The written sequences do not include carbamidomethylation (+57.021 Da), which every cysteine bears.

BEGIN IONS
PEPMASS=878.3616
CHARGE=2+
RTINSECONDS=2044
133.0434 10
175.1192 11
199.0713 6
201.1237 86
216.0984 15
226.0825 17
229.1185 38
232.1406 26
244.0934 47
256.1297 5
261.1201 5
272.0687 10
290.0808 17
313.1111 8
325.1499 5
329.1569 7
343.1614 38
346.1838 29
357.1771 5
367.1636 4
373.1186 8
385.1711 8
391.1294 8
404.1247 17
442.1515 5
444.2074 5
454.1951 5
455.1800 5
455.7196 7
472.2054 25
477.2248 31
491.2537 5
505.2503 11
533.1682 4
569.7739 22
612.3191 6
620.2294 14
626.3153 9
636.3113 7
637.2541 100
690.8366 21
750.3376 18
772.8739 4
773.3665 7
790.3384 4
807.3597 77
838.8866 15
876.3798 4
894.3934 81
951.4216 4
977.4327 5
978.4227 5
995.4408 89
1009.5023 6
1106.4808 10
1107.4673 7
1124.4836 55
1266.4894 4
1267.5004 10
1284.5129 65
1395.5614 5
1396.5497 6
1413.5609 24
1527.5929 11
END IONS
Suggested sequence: DINECETSGICMNGR
Probability: 0.99
Formula: C66H110N22O28S3
Calculated monoisotopic mass: 1754.7022 Da
Identified fragments: 133.04 imm. C(cam) | 175.12 y1 | 201.12 a2 | 216.10 int(NE-CO) | 226.08 int(NE-H2O) | 229.12 b2 | 232.14 y2 | 244.09 int(NE) | 272.07 int(EC-H2O) | 290.08 int(EC) | 325.15 b3-H2O | 329.16 y3-NH3 | 343.16 b3 | 346.18 y3 | 357.18 int(INE) | 373.12 int(CET-H2O) | 391.13 int(CET) | 404.12 int(NEC) | 444.21 a4 | 454.20 b4-H2O | 455.18 b4-NH3 | 472.21 b4 | 477.22 y4 | 533.17 int(NECE) | 620.23 y5-NH3 | 637.25 y5 | 750.34 y6 | 790.34 y7-NH3 | 807.36 y7 | 876.38 y8-H2O | 894.39 y8 | 977.43 y9-H2O | 978.42 y9-NH3 | 995.44 y9 | 1106.48 y10-H2O | 1107.47 y10-NH3 | 1124.48 y10 | 1284.51 y11 | 1413.56 y12 | 1527.59 y13

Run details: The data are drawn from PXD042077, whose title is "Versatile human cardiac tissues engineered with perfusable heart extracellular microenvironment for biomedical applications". Source species: Sus scrofa domesticus. Enzyme used for proteolysis: trypsin. Fragmentation: HCD; instrument: Q Exactive HF.